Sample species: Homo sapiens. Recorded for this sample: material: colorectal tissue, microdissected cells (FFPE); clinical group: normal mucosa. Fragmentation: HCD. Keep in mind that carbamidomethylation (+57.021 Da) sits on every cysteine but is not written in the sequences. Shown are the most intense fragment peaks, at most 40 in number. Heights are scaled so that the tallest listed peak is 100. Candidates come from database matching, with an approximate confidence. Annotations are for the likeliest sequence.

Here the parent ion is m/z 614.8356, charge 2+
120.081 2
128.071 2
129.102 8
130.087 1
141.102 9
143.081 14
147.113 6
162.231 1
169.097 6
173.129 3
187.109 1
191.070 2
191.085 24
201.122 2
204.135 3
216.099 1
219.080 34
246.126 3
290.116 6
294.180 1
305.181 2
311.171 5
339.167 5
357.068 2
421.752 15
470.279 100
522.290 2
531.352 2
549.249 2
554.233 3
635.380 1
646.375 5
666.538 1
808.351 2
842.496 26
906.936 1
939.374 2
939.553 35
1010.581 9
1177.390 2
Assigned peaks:
m/z 129.102: y1-H2O
m/z 130.087: y1-NH3
m/z 141.102: internal AP-CO
m/z 147.113: y1
m/z 169.097: internal AP
m/z 187.109: y2-NH3
m/z 191.085: a2
m/z 204.135: y2
m/z 219.080: b2
m/z 290.116: b3
m/z 294.180: internal PPV
m/z 305.181: y3
m/z 421.752: y8++
m/z 470.279: y9++
m/z 522.290: internal PPVDL
m/z 531.352: y5
m/z 635.380: internal PPVDLL
m/z 646.375: y6
m/z 842.496: y8
m/z 939.553: y9
m/z 1010.581: y10
Top hit: SMAPPVDLLTGK, very strong
Mods: none
Elemental formula: C54H93N13O17S
Error: +2.7 ppm
Intensity explained: 84%
Bonds covered: 8 of 11
From protein: Hephaestin (HEPH, Q9BQS7)
Protein positions: 367-378
Protein's organism: Homo sapiens
Precursor neutral mass: 1227.657 Da